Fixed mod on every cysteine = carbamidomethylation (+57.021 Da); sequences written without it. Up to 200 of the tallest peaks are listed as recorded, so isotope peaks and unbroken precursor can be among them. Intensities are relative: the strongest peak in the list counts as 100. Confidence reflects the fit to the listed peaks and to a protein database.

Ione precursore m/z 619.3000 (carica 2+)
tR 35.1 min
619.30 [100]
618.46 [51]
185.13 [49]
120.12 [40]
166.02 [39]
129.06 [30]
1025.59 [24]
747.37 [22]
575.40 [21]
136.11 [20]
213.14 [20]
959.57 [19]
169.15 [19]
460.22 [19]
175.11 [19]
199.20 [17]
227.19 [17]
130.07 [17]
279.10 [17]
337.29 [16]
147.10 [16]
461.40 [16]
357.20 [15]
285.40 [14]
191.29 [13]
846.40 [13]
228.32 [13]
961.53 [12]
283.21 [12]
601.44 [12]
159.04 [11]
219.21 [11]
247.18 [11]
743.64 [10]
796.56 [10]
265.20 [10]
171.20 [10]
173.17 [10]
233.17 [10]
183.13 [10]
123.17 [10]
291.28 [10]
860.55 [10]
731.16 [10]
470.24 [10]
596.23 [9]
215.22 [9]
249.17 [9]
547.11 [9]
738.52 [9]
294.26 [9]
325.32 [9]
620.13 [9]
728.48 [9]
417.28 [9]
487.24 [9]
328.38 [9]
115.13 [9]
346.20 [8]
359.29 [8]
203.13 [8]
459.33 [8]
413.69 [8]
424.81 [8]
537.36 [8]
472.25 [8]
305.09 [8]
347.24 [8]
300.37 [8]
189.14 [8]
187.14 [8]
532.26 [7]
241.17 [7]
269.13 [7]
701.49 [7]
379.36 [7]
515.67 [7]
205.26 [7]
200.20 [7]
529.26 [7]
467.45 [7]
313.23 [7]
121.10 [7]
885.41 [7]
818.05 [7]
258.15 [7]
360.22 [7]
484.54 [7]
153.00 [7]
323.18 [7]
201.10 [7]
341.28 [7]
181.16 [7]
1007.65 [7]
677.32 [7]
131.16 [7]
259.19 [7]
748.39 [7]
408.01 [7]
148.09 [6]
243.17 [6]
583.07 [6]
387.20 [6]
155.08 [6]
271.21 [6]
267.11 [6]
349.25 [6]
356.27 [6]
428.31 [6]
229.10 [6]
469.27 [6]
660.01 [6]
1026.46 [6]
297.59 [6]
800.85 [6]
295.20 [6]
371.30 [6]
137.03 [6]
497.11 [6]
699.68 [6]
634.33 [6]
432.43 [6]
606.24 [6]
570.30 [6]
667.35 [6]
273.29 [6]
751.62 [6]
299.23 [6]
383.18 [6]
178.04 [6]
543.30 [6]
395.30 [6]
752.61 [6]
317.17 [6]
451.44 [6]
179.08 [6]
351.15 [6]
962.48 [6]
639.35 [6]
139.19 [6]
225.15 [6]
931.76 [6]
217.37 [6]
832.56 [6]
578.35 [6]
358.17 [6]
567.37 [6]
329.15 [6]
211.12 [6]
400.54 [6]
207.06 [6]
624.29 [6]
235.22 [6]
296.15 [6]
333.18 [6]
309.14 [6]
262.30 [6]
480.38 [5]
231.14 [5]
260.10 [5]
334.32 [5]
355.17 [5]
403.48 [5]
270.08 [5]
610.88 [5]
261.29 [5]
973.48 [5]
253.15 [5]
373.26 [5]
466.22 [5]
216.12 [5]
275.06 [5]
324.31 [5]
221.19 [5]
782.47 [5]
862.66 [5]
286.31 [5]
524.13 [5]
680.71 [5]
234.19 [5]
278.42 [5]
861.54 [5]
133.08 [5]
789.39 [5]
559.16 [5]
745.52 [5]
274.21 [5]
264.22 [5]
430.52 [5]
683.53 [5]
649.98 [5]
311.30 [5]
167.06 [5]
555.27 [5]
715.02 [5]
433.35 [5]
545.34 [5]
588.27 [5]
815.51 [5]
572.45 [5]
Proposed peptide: VLSDM(+15.99)HFLIM(+15.99)
How sure: highly likely, 90%
Modifications: oxidation on M5 and oxidation on M10; Theoretical neutral mass: 1236.5883 Da; Bonds covered: 4 of 9; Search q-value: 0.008; Stretches of unproven order: V1-L2, S3-F7
Annotation:
F immonium 120.12
y1+ 166.02
a2+ 185.13
b2+ 213.14
y2+ 279.10
a4+ 387.20
b7+ 846.40
b8+ 959.57
y8+ 1025.59
y8+ 13C 1026.46

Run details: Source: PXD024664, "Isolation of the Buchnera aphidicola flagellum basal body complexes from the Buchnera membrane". The analysed material came from Buchnera aphidicola str. APS (Acyrthosiphon pisum). Experimental condition: strain: APS (symbiont of Acyrthosiphon pisum); material: Buchnera cells isolated from pea aphids; host: Acyrthosiphon pisum line LSR1, 4th instar. Digestion was done with trypsin. Instrument of acquisition: Orbitrap Fusion. Expect fragment mass errors of up to 0.5 m/z.